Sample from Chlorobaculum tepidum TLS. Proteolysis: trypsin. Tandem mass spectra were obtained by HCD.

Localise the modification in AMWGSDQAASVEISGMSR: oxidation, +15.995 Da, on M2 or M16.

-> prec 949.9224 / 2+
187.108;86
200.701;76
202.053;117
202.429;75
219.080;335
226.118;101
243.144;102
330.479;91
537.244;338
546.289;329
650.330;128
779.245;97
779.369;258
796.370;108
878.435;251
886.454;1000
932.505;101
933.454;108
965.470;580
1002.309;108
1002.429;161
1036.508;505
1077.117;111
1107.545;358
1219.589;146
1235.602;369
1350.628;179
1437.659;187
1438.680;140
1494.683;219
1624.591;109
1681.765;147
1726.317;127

The signal assigned to y9 at 965.470, y10 at 1036.508 and y12 at 1235.602 is compatible with M2 and not with M16. Site assignment: M2 (AM[Oxidation]WGSDQAASVEISGMSR).

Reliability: 0.99
Identified fragments: {"187.108": "SV internal", "219.080": "b2", "537.244": "y5", "650.330": "y6", "779.369": "y7", "878.435": "y8", "965.470": "y9", "1036.508": "y10", "1107.545": "y11", "1235.602": "y12", "1350.628": "y13", "1437.659": "y14", "1494.683": "y15"}